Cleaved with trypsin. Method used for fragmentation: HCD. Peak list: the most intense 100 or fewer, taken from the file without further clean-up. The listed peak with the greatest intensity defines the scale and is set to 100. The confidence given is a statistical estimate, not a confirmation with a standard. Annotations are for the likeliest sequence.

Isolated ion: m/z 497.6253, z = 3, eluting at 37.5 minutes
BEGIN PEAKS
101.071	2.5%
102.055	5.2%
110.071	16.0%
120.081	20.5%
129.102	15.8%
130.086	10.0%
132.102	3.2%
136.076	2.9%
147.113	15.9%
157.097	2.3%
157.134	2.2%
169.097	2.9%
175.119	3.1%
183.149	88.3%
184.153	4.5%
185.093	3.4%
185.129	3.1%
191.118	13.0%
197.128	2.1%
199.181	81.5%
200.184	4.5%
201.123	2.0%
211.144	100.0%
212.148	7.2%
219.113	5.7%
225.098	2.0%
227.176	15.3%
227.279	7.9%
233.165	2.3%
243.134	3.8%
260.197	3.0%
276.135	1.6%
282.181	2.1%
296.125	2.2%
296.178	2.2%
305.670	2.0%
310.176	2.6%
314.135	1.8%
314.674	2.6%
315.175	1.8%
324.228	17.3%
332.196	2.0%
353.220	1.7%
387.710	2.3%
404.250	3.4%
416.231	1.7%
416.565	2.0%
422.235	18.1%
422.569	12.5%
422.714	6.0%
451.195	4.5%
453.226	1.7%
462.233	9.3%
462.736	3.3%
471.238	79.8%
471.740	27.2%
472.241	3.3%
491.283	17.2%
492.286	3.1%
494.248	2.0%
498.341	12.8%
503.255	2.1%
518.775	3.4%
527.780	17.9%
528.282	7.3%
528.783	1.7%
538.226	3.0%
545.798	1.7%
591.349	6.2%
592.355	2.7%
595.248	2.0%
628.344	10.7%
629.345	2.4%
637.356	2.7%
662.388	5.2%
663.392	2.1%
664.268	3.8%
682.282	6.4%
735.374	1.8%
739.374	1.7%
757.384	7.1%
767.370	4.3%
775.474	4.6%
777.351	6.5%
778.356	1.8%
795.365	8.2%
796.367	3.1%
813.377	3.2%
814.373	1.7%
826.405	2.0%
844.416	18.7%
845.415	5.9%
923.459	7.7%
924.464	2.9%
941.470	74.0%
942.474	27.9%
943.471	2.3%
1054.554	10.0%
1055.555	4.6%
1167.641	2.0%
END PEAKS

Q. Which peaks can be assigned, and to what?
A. 147.11 = y1 +K, 260.20 = y2 +L, 404.25 = y4 +GS, 491.28 = y5 +S, 628.34 = y6 +H, 314.67 = y6++, 757.38 = y7 +E, 844.42 = y8 +S, 422.71 = y8++, 941.47 = y9 +P, 471.24 = y9++, 1054.55 = y10 +L, 527.78 = y10++, 1167.64 = y11 +L, 422.24 = y12+++ +P, 227.18 = b2 +LL, 324.23 = b3 +P, 129.10 = y1-H2O, 130.09 = y1-NH3, 305.67 = y6-H2O++, 739.37 = y7-H2O, 826.41 = y8-H2O, 923.46 = y9-H2O, 462.23 = y9-H2O++, 518.78 = y10-H2O++, 199.18 = a2, 157.10 = int(PS-CO), 183.15 = int(LP-CO), 185.09 = int(PS), 201.12 = int(SL), 211.14 = int(LP), 225.10 = int(HS), 296.13 = int(PSE-H2O), 314.14 = int(PSE), 451.20 = int(PSEH), 538.23 = int(PSEHS), 595.25 = int(PSEHSG), 637.36 = int(PLLPSE), 102.06 = Imm-E, 110.07 = Imm-H, 184.15 = int(LP-CO) isotope, 200.18 = a2 isotope, 212.15 = int(LP) isotope, 315.18 = y6++ isotope, 422.57 = y12+++ isotope, 462.74 = y9-H2O++ isotope, 471.74 = y9++ isotope, 472.24 = y9++ 2nd isotope, 492.29 = y5 isotope, 528.28 = y10++ isotope, 528.78 = y10++ 2nd isotope, 629.35 = y6 isotope, 845.42 = y8 isotope, 924.46 = y9-H2O isotope, 942.47 = y9 isotope, 943.47 = y9 2nd isotope, 1055.56 = y10 isotope

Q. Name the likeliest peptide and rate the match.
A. LLPLLPSEHSGSLK
Confidence in the match: confident, 99%